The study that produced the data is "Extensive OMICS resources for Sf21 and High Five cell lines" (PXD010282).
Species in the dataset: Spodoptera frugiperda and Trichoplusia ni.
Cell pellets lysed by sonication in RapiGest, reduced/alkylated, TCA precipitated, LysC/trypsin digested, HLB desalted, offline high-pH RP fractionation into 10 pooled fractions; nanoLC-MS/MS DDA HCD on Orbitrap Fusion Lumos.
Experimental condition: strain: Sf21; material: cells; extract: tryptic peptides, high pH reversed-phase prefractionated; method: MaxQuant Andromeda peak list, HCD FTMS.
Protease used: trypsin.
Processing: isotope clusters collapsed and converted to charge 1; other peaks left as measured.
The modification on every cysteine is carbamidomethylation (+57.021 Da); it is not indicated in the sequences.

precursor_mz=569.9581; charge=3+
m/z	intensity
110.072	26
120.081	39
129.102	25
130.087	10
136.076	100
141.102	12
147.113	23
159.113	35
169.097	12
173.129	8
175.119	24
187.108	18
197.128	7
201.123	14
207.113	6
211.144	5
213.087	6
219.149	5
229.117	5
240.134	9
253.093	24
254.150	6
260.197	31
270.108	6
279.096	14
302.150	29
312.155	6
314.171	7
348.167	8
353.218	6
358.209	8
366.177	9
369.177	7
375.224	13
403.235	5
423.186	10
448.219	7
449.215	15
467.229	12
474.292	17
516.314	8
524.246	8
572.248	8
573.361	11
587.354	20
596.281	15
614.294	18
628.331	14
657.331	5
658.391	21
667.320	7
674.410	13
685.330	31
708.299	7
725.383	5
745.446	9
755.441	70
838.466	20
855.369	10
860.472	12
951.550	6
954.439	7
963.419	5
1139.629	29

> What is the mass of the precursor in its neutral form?
Evaluating 3 × (m/z − 1.00728) gives 1706.852 Da.

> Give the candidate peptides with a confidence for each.
HDITFAYDATVVDLK - secure

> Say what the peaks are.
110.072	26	H immonium
120.081	39	F immonium
129.102	25	y1-H2O
130.087	10	y1-NH3
136.076	100	Y immonium
141.102	12	n/a
147.113	23	y1
159.113	35	n/a
169.097	12	n/a
173.129	8	int. TV-CO
175.119	24	n/a
187.108	18	n/a
197.128	7	n/a
201.123	14	int. TV
207.113	6	n/a
211.144	5	n/a
213.087	6	n/a
219.149	5	n/a
229.117	5	int. DI
240.134	9	n/a
253.093	24	b2
254.150	6	n/a
260.197	31	y2
270.108	6	n/a
279.096	14	int. YD
302.150	29	n/a
312.155	6	n/a
314.171	7	int. VVD
348.167	8	b3-H2O
353.218	6	n/a
358.209	8	n/a
366.177	9	b3
369.177	7	n/a
375.224	13	y3
403.235	5	n/a
423.186	10	n/a
448.219	7	n/a
449.215	15	b4-H2O
467.229	12	b4
474.292	17	y4
516.314	8	n/a
524.246	8	n/a
572.248	8	n/a
573.361	11	y5
587.354	20	n/a
596.281	15	b5-H2O
614.294	18	b5
628.331	14	n/a
657.331	5	n/a
658.391	21	n/a
667.320	7	b12 2+
674.410	13	y6
685.330	31	b6
708.299	7	n/a
725.383	5	n/a
745.446	9	y7
755.441	70	n/a
838.466	20	n/a
855.369	10	n/a
860.472	12	y8
951.550	6	n/a
954.439	7	n/a
963.419	5	b8
1139.629	29	n/a

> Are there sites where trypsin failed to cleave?
Missed cleavages: none.

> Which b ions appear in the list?
b2, b3, b4, b5, b6, b8 and b12.

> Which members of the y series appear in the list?
y1, y2, y3, y4, y5, y6, y7 and y8.

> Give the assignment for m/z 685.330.
m/z 685.330 corresponds to b6, i.e. the first 6 residues (HDITFA), charge 1+.